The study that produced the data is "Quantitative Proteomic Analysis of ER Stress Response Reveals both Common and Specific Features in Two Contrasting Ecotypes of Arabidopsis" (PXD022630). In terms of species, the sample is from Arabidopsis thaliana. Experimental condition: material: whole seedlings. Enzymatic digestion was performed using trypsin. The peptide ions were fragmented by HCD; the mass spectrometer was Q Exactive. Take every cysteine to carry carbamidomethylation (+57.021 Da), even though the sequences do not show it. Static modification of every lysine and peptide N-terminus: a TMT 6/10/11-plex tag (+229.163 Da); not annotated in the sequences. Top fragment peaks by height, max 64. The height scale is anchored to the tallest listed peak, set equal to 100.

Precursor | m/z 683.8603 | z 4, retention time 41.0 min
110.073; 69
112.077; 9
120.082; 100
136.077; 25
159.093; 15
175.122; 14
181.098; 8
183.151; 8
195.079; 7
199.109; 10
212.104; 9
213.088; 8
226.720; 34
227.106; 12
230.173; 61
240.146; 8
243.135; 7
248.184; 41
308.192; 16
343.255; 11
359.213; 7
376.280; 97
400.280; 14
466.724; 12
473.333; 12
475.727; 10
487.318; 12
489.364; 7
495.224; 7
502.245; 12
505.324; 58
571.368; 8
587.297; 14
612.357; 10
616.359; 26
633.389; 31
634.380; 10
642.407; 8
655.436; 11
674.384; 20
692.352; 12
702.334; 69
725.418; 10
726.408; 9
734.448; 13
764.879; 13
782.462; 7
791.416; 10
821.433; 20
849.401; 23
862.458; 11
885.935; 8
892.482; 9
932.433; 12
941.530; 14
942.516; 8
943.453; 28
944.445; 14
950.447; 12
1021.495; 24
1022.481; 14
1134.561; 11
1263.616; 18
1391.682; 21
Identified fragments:
- y1+ +K, 376.280
- y2+ +E, 505.324
- y3+ +Q, 633.389
- y4+ +T, 734.448
- y14++, 942.516
- b3+ +QND, 587.297
- b4+ +D, 702.334
- b5+ +F, 849.401
- b6+ +T, 950.447
- b7+ +A, 1021.495
- b8+ +L, 1134.561
- b9+ +E, 1263.616
- b10+ +Q, 1391.682
- b11++ +H, 764.879
- b12++ +I, 821.433
- b13++ +E, 885.935
- b14++ +D, 943.453
- y2-H2O+, 487.318
- y3-NH3+, 616.359
- y3-H2O++, 308.192
- y4-NH3++, 359.213
- y10-H2O++, 726.408
- y11-NH3++, 791.416
- b6-H2O+, 932.433
- int LE, 243.135
- int HIED, 495.224
- immonium H, 110.073
- immonium F, 120.082
- cleaved tag, 230.173
ID: QNDDFTALEQHIEDLTQEK (almost certain)
Modified residues: only the fixed ones; Calculated monoisotopic mass: 2731.3706 Da; Mass error: +15.2 ppm; Share of listed intensity explained: 64%; Backbone bonds with an ion: 16 of 18; Precursor neutral mass: 2731.412 Da